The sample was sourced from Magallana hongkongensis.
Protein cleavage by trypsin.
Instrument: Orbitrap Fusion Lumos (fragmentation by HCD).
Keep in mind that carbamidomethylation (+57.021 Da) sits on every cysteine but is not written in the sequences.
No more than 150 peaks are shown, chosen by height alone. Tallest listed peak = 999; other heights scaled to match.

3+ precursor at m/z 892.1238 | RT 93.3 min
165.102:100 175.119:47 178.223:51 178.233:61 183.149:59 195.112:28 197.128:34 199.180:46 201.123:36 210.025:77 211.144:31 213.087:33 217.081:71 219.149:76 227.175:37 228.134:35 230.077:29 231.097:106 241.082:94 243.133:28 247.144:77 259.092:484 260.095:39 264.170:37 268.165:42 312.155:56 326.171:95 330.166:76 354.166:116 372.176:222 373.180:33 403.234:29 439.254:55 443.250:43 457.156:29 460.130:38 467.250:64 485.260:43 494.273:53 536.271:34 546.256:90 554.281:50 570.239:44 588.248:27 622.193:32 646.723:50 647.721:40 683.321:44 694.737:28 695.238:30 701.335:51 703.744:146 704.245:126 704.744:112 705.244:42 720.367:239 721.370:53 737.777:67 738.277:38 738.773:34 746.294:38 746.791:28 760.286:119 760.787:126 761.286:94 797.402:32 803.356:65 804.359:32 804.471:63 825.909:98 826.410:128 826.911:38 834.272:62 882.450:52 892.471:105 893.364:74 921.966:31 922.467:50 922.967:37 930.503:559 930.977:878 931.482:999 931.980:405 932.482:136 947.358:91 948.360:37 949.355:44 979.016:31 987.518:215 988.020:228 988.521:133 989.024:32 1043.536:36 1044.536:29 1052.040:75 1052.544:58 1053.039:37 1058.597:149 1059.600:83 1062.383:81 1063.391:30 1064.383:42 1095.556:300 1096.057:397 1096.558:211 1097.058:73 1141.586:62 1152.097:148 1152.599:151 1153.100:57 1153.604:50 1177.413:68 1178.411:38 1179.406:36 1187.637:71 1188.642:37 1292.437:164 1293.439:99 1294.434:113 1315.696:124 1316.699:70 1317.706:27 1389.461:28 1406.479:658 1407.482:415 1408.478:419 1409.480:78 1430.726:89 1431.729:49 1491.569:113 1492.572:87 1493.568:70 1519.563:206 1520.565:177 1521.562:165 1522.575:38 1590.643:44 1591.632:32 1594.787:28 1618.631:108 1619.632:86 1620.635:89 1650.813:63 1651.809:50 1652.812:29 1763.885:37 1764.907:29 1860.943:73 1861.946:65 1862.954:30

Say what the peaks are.
- y1, 175.119
- y4, 494.273
- y6, 720.367
- y8, 930.503
- y9, 1058.597
- y10, 1187.637
- y11, 1315.696
- y12, 1430.726
- y13 2+, 797.402
- y14, 1650.813
- y14 2+, 825.909
- y15, 1763.885
- y15 2+, 882.450
- y16, 1860.943
- y16 2+, 930.977
- y17 2+, 987.518
- y18 2+, 1052.040
- y19 2+, 1095.556
- y20 2+, 1152.097
- b2, 259.092
- b3, 372.176
- b4, 485.260
- b6, 701.335
- y3-H2O 2+, 165.102
- y16-H2O 2+, 921.966
- y16-NH3 2+, 922.467
- b2-H2O, 241.082
- b3-H2O, 354.166
- b4-H2O, 467.250
- b5-H2O, 554.281
- b6-H2O, 683.321
- a2, 231.097
- LP-CO internal, 183.149
- II-CO internal, 199.180
- IS internal, 201.123
- LP internal, 211.144
- SE internal, 217.081
- II internal, 227.175
- EI internal, 243.133
- PLG internal, 268.165
- ISE-H2O internal, 312.155
- ISE internal, 330.166
- EIIS internal, 443.250
- PLGYD internal, 546.256
- b2 13C, 260.095
- b3 13C, 373.180
- y6 13C, 721.370
- y14 2+ 13C, 826.410
- y14 2+ 13C2, 826.911
- y16-NH3 2+ 13C, 922.967
- y16 2+ 13C, 931.482
- y16 2+ 13C2, 931.980
- y16 2+ 13C3, 932.482
- y17 2+ 13C, 988.020
- y17 2+ 13C2, 988.521
- y17 2+ 13C3, 989.024
- y18 2+ 13C, 1052.544
- y18 2+ 13C2, 1053.039
- y9 13C, 1059.600
- y19 2+ 13C, 1096.057
- y19 2+ 13C2, 1096.558
- y19 2+ 13C3, 1097.058
- y20 2+ 13C, 1152.599
- y20 2+ 13C2, 1153.100
- y20 2+ 13C3, 1153.604
- y10 13C, 1188.642
- y11 13C, 1316.699
- y11 13C2, 1317.706
- y12 13C, 1431.729
- y14 13C, 1651.809
- y14 13C2, 1652.812
- y16 13C, 1861.946
- y16 13C2, 1862.954

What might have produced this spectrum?
EEIISELPLGYDQEKPLPEFTAR
Confidence: very strong

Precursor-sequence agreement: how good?
Computed m/z 892.1252, giving -1.6 ppm error.

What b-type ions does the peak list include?
b2, b3, b4 and b6.